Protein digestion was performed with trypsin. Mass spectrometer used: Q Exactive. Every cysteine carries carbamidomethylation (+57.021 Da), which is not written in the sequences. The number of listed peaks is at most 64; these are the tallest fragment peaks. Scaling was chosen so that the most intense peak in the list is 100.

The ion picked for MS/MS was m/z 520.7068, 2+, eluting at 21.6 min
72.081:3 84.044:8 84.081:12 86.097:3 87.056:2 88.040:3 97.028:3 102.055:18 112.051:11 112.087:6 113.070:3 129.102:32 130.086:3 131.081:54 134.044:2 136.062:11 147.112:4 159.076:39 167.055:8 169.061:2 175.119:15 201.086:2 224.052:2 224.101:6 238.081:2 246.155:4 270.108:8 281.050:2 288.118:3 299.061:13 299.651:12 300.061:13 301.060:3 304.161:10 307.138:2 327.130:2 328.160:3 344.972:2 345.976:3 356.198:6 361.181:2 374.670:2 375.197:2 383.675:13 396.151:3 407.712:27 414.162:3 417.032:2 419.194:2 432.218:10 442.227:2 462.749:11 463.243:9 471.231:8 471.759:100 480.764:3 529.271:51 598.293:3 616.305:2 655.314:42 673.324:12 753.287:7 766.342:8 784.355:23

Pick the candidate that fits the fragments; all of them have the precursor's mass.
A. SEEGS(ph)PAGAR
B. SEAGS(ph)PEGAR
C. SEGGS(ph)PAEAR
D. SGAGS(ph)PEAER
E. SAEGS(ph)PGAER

The peptide is SAEGS(ph)PGAER (E). Looking at matched b and y ions, we get 2 for A, 6 for B, 3 for C, 3 for D and 8 for E.

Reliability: secure
Matched peaks: 84.044 is imm(E-H2O) | 102.055 is imm(E) | 112.087 is imm(R-NH3) | 131.081 is a2 | 159.076 is b2 | 175.119 is y1 | 201.086 is int AE | 270.108 is b3-H2O | 288.118 is b3 | 299.651 is y6-H3PO4++ | 304.161 is y2 | 327.130 is b4-H2O | 328.160 is y7-H3PO4++ | 375.197 is y3 | 414.162 is b5-H3PO4 | 432.218 is y4 | 529.271 is y5 | 598.293 is y6-H3PO4 | 655.314 is y7-H3PO4 | 753.287 is y7 | 784.355 is y8-H3PO4